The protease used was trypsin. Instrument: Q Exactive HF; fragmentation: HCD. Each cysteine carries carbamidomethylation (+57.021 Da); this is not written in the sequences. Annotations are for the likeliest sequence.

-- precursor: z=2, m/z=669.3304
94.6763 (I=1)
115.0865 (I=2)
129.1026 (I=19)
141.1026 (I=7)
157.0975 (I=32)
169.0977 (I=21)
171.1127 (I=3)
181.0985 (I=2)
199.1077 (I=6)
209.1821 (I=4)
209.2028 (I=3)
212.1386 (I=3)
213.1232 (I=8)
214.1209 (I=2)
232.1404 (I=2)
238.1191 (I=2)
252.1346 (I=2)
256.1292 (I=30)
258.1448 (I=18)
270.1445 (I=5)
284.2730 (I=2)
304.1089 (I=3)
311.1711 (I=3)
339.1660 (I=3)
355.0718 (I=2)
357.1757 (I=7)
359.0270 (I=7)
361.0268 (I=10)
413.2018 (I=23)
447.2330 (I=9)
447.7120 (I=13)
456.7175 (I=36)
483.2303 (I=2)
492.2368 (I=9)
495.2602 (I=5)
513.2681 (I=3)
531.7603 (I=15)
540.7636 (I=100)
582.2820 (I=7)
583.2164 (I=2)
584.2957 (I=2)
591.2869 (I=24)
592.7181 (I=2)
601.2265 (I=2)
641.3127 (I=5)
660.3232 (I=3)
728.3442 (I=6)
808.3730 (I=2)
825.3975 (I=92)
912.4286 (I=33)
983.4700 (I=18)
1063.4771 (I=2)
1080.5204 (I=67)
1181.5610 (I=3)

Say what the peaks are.
ion	m/z
y(2)	232.1404
y(4)	447.2330
y(5)	584.2957
y(6)	641.3127
y(7)	728.3442
y(8)	825.3975
y(8)++	413.2018
y(9)	912.4286
y(9)++	456.7175
y(10)	983.4700
y(10)++	492.2368
y(11)	1080.5204
y(11)++	540.7636
y(12)	1181.5610
y(12)++	591.2869
b(2)	157.0975
b(3)	258.1448
b(6)	513.2681
b(13)++	582.2820
y(8)-NH3	808.3730
y(9)-H2O++	447.7120
y(10)-H2O++	483.2303
y(11)-H2O++	531.7603
b(6)-H2O	495.2602
a(2)	129.1026
p-H2O++	660.3232
internal PA-CO	141.1026
internal PA	169.0977
internal TP-CO	171.1127
internal TP-H2O	181.0985
internal TP	199.1077
internal PAS-H2O	238.1191
internal TPA-H2O	252.1346
internal PAS	256.1292
internal TPA	270.1445
internal TPAS	357.1757

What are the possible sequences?
GVTPASPSGHSQGR (prob. 99%)

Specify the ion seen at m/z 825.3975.
The annotation at m/z 825.3975 is y(8), which stands for the last 8 residues (PSGHSQGR), charge 1+.

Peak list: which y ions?
y2, y4, y5, y6, y7, y8, y9, y10, y11 and y12.

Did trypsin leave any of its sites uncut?
There are none.